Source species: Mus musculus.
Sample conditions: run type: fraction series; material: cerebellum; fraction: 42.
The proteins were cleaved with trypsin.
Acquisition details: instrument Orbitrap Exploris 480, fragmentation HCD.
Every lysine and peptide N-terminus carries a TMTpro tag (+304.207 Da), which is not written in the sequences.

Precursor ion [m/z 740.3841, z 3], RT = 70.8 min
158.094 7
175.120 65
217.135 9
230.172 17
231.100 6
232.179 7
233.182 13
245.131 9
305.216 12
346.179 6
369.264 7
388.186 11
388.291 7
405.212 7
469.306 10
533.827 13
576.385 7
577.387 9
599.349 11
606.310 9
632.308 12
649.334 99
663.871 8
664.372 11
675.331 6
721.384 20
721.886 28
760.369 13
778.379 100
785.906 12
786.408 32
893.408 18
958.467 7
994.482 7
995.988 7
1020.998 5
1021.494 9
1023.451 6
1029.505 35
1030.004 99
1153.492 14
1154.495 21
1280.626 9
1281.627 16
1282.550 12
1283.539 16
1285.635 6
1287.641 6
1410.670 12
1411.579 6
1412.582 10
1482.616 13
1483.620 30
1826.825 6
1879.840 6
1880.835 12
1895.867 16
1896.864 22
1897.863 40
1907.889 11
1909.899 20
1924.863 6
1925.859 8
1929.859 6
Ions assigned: 175.120: y1 +R | 405.212: y3 +TE | 649.334: y5 +PF | 778.379: y6 +E | 893.408: y7 +D | 1153.492: y9 +ME | 1411.579: y11 +EE | 1482.616: y12 +A | 369.264: b1^2+ +K | 469.306: b3^2+ +AE | 533.827: b4^2+ +E | 599.349: b5^2+ +M | 663.871: b6^2+ +E | 721.384: b7^2+ +D | 785.906: b8^2+ +E | 158.094: y1-17 | 388.186: y3-17 | 632.308: y5-17 | 760.369: y6-18 | 217.135: internal PF-28 | 231.100: internal TE | 245.131: internal PF | 346.179: internal PFT | 305.216: cleaved tag | 664.372: b6^2+ M+1 | 721.886: b7^2+ M+1
Peptide candidates:
#1 KAEEMEDEPFTER (0.99)
PTMs: only the fixed ones; Theoretical neutral mass: 2218.1073 Da; Bond coverage: 10 of 12; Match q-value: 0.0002; Protein: Thyroid hormone receptor-associated protein 3 (Thrap3, Q569Z6); Protein positions: 481-493; Taxon: Mus musculus; Measured neutral mass: 2218.130 Da; Residues the ladder does not order: P9-F10, T11-E12